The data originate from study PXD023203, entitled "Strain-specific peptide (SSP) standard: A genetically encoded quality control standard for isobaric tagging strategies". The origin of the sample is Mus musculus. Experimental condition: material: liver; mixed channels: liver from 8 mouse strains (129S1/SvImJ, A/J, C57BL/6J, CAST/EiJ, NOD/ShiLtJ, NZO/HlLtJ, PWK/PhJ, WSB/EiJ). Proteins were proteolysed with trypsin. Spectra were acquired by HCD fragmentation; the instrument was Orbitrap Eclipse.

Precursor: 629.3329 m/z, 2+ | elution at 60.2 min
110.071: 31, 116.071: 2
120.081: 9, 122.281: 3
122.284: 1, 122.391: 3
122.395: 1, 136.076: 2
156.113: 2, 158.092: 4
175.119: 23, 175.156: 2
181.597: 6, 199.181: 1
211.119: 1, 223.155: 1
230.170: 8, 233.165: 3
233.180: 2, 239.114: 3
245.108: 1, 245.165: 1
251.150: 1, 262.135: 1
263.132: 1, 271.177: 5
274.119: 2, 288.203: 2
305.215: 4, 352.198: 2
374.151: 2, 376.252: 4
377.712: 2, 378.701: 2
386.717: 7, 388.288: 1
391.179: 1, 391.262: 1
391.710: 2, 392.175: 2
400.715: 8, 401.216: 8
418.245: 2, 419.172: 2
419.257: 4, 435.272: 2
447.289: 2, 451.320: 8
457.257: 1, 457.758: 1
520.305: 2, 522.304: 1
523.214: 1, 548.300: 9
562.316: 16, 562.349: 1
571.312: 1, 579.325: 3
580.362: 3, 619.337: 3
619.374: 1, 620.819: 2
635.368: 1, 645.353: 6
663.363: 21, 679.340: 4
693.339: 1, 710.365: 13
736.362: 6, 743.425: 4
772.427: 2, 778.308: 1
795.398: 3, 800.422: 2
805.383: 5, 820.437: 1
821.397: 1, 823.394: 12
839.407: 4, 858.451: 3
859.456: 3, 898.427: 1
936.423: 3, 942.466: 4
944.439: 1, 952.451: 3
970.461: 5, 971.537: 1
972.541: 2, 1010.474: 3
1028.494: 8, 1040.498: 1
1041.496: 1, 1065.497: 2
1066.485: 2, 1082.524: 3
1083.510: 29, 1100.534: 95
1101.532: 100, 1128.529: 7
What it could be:
1. (tmtpro)-NEMGSFLR - 99%
PTMs: a TMTpro tag on the N-terminus
Elemental formula: C48[13C]7H89N13[15N]2O16S
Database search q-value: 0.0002
Protein: Amine sulfotransferase (Sult3a1, O35403)
Residues: 245-252
Observed mass: 1256.651 Da
Assignments: 120.081 (F immonium), 158.092 (y_1-17), 175.119 (y_1), 271.177 (y_2-17), 288.203 (y_2), 305.215 (intact tag), 391.262 (a_1), 418.245 (y_3-17), 419.257 (b_1), 435.272 (y_3), 520.305 (a_2), 522.304 (y_4), 548.300 (b_2), 579.325 (y_5), 620.819 (prec-17^2), 679.340 (b_3), 693.339 (y_6-17), 710.365 (y_6), 736.362 (b_4), 795.398 (a_5), 805.383 (b_5-18), 821.397 (y_7-18), 823.394 (b_5), 839.407 (y_7), 942.466 (a_6), 952.451 (b_6-18), 970.461 (b_6)